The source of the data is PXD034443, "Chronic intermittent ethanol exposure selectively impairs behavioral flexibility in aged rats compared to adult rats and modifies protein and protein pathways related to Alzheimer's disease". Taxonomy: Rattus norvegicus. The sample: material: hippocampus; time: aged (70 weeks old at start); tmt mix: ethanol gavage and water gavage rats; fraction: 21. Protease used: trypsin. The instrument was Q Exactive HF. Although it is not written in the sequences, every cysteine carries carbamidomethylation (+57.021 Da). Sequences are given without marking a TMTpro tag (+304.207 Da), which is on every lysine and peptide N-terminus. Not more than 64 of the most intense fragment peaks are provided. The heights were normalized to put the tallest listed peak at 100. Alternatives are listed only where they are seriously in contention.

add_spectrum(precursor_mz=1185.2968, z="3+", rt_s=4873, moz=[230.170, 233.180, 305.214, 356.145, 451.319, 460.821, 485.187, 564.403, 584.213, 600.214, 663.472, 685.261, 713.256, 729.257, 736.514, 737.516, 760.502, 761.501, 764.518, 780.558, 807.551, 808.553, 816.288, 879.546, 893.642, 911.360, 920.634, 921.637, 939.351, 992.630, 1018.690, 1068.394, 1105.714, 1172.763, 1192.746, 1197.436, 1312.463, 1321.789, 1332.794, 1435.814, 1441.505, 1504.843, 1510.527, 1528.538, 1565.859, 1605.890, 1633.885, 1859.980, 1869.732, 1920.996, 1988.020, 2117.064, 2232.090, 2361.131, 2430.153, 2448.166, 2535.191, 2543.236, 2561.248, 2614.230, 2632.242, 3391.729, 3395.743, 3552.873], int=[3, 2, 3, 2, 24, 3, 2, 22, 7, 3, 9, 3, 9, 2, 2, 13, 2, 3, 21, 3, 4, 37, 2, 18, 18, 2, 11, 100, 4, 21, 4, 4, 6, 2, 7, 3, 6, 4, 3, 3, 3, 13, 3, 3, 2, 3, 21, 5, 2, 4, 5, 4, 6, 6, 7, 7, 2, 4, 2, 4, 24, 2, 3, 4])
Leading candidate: KAIPPGCGDEPEEEDESILDTVIK
Conf.: high
Elemental formula: C136[13C]21H256N30[15N]6O53S; Theoretical neutral mass: 3552.8691 Da; Cleavages seen: 19 of 23; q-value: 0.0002
Matched peaks: 305.214 cleaved tag, 356.145 EPE internal, 451.319 y1, 485.187 EPEE internal, 564.403 y2, 584.213 PPGCGD internal, 600.214 PEEED internal, 663.472 y3, 729.257 PEEEDE internal, 737.516 b1, 764.518 y4, 780.558 a2, 808.553 b2, 879.546 y5, 893.642 a3, 921.637 b3, 992.630 y6, 1018.690 b4, 1105.714 y7, 1172.763 b6, 1192.746 y8, 1321.789 y9, 1332.794 b7, 1504.843 b9, 1565.859 y11, 1605.890 a10, 1633.885 b10, 1859.980 b12, 1920.996 y14